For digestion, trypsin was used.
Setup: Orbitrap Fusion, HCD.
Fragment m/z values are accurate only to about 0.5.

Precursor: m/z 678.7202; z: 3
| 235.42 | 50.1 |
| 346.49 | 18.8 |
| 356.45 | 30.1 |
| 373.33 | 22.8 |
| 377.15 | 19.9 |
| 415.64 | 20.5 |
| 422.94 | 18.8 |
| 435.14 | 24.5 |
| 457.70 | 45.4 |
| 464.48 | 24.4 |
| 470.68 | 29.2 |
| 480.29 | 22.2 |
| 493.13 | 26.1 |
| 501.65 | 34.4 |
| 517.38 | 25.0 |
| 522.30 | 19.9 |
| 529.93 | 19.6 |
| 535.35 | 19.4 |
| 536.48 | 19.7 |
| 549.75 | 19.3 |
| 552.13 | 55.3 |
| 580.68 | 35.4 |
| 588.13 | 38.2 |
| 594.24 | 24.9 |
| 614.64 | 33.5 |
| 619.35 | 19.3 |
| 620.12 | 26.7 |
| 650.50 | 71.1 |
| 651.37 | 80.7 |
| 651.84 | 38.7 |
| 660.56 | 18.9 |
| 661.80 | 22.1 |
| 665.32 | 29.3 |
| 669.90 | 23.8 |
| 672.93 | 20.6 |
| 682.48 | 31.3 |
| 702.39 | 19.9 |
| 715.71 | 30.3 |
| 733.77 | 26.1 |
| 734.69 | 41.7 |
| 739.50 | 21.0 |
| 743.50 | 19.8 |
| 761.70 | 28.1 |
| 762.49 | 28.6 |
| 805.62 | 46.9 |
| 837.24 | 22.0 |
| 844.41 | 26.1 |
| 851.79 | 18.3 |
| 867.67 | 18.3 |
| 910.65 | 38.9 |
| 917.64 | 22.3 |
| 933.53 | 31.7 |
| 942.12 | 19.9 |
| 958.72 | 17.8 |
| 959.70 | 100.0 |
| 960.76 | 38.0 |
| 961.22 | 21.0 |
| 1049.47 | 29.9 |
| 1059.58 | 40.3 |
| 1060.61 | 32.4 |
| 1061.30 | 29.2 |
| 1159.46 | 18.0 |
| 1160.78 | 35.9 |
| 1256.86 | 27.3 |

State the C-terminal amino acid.
Lysine (K)

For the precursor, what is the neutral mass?
In daltons, 2033.139, from (m/z − 1.00728) × 3.

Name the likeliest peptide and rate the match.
{"QPVKVPEPTVDETIQILK": 0.99}

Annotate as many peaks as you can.
y3 373.33 | y4 501.65 | y5 614.64 | y6 715.71 | y7++ 422.94 | y8 959.70 | y10++ 580.68 | y11 1256.86 | b12++ 660.56 | b7-NH3 761.70 | b9-H2O 958.72 | prec-H2O+++ 672.93 | y8 isotope 960.76

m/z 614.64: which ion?
The peak at m/z 614.64 is assigned to y5, which represents the last 5 residues (IQILK), charge 1+.

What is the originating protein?
Chaperone protein ClpC1, chloroplastic (CLPC1, Q9FI56), residues 429 to 446.

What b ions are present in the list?
b12.

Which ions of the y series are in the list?
y3, y4, y5, y6, y7, y8, y10 and y11.